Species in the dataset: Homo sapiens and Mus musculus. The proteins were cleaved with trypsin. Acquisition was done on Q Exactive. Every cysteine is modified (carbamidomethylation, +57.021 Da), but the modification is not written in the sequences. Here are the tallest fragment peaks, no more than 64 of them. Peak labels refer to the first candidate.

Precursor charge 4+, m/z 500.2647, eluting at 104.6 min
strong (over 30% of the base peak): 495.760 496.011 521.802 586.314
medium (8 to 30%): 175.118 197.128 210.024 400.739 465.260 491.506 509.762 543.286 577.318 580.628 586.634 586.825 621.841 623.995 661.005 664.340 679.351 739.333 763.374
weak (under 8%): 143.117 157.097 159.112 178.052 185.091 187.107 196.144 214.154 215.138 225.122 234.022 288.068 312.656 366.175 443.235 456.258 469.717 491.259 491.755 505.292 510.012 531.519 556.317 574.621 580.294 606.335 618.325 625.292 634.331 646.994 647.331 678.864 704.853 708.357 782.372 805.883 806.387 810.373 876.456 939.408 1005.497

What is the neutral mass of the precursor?
(m/z − 1.00728) × 4 = 1997.030 Da.

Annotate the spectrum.
496.011  p-NH3++++
495.760  p-H2O++++
521.802  y8++
465.260  y7++
739.333  b6-NH3+
400.739  y6++
623.995  y15+++
175.118  y1+
577.318  y9-H2O++
621.841  y10++
543.286  y13+++
810.373  b7-NH3+
225.122  b2-NH3+
556.317  y4-NH3+
443.235  y3-NH3+
625.292  b5-NH3+
214.154  a2+
312.656  b5-H2O++
469.717  b8-H2O++
678.864  y11++
456.258  y7-H2O++
939.408  b8-NH3+

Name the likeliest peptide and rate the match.
QLERDNAELENLIRER [almost certain]

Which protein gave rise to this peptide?
Keratin, type I cuticular Ha1 (KRT31, Q15323, Homo sapiens), residues 76 to 91 (other genes whose proteins hold it: 2).